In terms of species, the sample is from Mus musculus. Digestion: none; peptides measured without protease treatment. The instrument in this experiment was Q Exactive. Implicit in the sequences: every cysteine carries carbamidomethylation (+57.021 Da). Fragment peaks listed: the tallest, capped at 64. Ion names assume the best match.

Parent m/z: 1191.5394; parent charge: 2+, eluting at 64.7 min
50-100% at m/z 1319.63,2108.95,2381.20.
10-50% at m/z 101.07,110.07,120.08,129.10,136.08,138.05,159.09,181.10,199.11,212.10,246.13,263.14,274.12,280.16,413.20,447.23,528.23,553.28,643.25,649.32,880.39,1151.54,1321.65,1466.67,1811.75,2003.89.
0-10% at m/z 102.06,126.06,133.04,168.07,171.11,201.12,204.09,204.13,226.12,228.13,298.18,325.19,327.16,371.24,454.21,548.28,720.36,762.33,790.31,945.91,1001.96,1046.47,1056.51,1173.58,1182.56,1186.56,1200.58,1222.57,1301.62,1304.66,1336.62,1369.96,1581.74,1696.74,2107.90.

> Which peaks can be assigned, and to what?
204.13 [y2 +GK], 447.23 [y4 +GW], 548.28 [y5 +T], 649.32 [y6 +T], 720.36 [y7 +A], 880.39 [y8 +C], 1151.54 [y11 +GTL], 1222.57 [y12 +A], 1319.63 [y13 +P], 1696.74 [y16 +DDF], 2108.95 [y20], 274.12 [b2 +CL], 129.10 [y1-H2O], 1301.62 [y13-H2O], 1046.47 [y20-NH3^2+], 454.21 [b4-H2O], 553.28 [b5-H2O], 133.04 [a1], 246.13 [a2], 171.11 [internal PT-CO], 181.10 [internal PT-H2O], 199.11 [internal PT], 201.12 [internal TV], 226.12 [internal PAG], 280.16 [internal PTV-H2O], 298.18 [internal PTV], 327.16 [internal PAGT], 413.20 [internal PTVD], 528.23 [internal PTVDD], 643.25 [internal PTVDDD], 120.08 [F immonium], 159.09 [W immonium]

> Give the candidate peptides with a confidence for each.
CLPTVDDDFPAGTLCATTGWGK (almost certain)